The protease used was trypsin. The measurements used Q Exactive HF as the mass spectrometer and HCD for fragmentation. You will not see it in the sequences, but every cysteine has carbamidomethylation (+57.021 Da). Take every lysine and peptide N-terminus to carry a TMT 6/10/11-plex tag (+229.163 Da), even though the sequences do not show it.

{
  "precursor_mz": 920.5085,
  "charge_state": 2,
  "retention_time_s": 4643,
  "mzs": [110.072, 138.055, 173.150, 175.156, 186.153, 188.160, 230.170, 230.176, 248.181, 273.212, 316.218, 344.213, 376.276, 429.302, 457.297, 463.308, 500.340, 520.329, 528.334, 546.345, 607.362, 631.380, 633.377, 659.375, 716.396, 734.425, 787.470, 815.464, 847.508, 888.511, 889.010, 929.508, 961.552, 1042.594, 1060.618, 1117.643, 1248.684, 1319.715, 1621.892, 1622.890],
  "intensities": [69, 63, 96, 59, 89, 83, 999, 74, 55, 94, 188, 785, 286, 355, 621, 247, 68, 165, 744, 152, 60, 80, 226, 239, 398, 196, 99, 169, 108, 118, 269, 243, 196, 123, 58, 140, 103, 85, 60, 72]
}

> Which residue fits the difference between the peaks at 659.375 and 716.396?
The step is 57.021; glycine (G) has residue mass 57.021 and matches it.

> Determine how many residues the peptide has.
It has 13 residues.

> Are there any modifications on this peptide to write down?
Yes. On the peptide: oxidation on M11.

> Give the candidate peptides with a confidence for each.
NLAMGVNLTSM[+15.9949]SK 0.99

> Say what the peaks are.
230.170 tag ion
344.213 b1
528.334 b3
457.297 b2
716.396 b5
429.302 a2
376.276 y1
463.308 y2
929.508 b7
659.375 b4
633.377 y4-64
734.425 y5-64
961.552 y7-64
316.218 a1
815.464 b6
546.345 y3-64
1117.643 y9-64
1042.594 b8
888.511 precursor-64^2
847.508 y6-64
1248.684 y10-64
787.470 a6
1319.715 y11-64
631.380 a4
500.340 a3
1060.618 y8-64